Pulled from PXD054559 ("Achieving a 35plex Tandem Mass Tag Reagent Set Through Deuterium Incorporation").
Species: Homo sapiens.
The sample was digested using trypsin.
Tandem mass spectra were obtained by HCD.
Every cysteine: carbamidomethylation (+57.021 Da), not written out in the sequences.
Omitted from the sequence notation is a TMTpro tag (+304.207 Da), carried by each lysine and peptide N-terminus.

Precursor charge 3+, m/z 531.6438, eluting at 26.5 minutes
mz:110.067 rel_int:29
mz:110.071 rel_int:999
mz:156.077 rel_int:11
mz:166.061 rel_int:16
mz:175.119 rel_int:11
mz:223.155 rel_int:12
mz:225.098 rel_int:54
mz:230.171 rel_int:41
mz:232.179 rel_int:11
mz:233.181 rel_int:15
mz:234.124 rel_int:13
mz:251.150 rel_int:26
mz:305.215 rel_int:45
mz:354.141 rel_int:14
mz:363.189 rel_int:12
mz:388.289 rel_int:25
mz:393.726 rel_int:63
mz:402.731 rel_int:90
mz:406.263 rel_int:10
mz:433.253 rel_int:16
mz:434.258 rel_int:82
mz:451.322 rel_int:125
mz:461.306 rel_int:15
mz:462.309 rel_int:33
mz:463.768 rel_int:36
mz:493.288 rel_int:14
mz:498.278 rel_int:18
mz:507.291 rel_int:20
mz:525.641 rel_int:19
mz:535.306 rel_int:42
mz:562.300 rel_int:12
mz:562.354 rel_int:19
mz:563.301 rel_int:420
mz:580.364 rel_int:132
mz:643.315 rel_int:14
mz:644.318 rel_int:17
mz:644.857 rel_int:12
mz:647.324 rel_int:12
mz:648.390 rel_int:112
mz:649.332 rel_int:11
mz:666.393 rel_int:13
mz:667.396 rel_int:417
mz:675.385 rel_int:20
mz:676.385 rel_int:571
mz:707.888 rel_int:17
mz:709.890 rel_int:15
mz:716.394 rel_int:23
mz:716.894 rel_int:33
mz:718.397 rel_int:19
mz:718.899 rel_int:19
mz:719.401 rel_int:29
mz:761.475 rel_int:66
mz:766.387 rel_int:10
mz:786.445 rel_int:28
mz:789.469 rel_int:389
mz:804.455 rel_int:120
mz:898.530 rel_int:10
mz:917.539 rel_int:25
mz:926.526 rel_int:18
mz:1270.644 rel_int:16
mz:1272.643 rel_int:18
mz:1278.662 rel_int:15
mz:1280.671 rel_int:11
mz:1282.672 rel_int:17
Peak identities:
y1: 451.322
y2: 580.364
y3: 667.396
y4: 804.455
y4++: 402.731
y5: 917.539
b1: 434.258
b2: 563.301
b3: 676.385
b4: 789.469
b5: 926.526
b5++: 463.768
y2-H2O: 562.354
y4-H2O: 786.445
y4-H2O++: 393.726
b6-H2O++: 498.278
a1: 406.263
a2: 535.306
a3: 648.390
a4: 761.475
a5: 898.530
precursor-H2O+++: 525.641
LH-CO internal: 223.155
HS internal: 225.098
LH internal: 251.150
HSE internal: 354.141
Imm-H: 110.071
whole tag: 305.215
Leading candidate: EELLHSEK [99%]
Formula: C58[13C]14H119N13[15N]4O22
Mass error: +1.8 ppm
Explained intensity: 86%
Cleavages seen: 7 of 7
Protein match: Probable ATP-dependent RNA helicase DDX56 (DDX56, Q9NY93)
Protein's organism: Homo sapiens
Observed mass: 1591.910 Da
Residues the ladder does not order: none